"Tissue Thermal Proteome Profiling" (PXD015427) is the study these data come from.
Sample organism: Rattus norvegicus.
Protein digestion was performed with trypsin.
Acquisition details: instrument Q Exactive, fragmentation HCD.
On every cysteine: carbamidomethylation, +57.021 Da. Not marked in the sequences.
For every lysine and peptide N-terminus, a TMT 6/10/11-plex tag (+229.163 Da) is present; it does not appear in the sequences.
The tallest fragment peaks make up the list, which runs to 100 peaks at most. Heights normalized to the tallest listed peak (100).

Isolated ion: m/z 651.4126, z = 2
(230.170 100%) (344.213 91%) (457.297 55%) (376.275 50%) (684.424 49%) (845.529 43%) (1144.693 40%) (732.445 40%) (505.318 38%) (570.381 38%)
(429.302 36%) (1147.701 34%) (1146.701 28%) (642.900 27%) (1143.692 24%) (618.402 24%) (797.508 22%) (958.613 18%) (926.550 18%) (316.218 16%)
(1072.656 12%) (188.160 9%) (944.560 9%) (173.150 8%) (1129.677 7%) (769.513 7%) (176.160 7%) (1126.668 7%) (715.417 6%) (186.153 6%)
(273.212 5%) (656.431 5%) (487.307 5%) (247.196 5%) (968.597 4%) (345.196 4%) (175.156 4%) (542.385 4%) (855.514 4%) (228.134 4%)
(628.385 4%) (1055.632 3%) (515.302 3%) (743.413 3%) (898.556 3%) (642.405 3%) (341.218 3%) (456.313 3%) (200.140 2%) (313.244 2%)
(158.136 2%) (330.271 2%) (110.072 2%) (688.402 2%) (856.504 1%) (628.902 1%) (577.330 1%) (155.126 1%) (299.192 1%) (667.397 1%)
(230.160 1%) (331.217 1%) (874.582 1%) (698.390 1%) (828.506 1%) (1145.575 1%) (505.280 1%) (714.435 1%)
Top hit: NIINLEK 80% or NILNIEK 20%
Mass alone cannot separate the I and L versions.
Measured neutral mass: 1300.811 Da
Matched peaks (first sequence):
- tag ion, 230.170
- b1, 344.213
- b2, 457.297
- y1, 376.275
- b4, 684.424
- y5, 845.529
- y4, 732.445
- y2, 505.318
- b3, 570.381
- a2, 429.302
- prec-NH3^2, 642.900
- y3, 618.402
- b5, 797.508
- y6, 958.613
- b6, 926.550
- a1, 316.218
- a5, 769.513
- y4-NH3, 715.417
- a4, 656.431
- y2-H2O, 487.307
- a3, 542.385
- int IN, 228.134
- a6, 898.556
- prec-H2O^2, 642.405
- int IIN, 341.218
- int IN-CO, 200.140
- b4-NH3, 667.397
- y5-NH3, 828.506
- y4-H2O, 714.435